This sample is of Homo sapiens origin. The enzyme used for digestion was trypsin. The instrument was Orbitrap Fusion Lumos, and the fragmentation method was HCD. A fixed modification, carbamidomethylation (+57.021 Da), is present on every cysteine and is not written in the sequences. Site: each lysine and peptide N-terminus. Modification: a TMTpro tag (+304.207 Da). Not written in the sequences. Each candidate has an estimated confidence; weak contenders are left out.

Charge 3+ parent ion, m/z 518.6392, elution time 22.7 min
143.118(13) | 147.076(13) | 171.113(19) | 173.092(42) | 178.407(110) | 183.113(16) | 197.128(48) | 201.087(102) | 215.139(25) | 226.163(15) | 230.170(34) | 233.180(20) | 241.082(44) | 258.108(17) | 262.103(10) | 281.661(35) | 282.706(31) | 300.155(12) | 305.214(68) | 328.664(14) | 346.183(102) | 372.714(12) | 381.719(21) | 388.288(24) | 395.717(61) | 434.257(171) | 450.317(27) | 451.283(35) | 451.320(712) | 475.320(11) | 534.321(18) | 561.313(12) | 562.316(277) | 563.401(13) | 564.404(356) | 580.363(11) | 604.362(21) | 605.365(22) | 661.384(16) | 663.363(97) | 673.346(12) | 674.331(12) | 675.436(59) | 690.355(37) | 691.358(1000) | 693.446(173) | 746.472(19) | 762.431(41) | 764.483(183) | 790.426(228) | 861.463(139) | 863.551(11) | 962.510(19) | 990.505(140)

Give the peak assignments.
[(143.118, "VA-CO internal"), (171.113, "VA internal"), (173.092, "AE-CO internal"), (201.087, "AE internal"), (226.163, "y1++"), (258.108, "QE internal"), (282.706, "y2++"), (300.155, "EVA internal"), (305.214, "intact tag"), (434.257, "b1"), (451.320, "y1"), (534.321, "a2"), (562.316, "b2"), (564.404, "y2"), (663.363, "a3"), (673.346, "b3-H2O"), (674.331, "b3-NH3"), (675.436, "y3-H2O"), (691.358, "b3"), (693.446, "y3"), (746.472, "y4-H2O"), (762.431, "a4"), (764.483, "y4"), (790.426, "b4"), (861.463, "b5"), (863.551, "y5"), (962.510, "a6"), (990.505, "b6")]

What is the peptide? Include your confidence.
EQEVAELK (0.99)

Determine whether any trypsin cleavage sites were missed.
Missed sites: 0.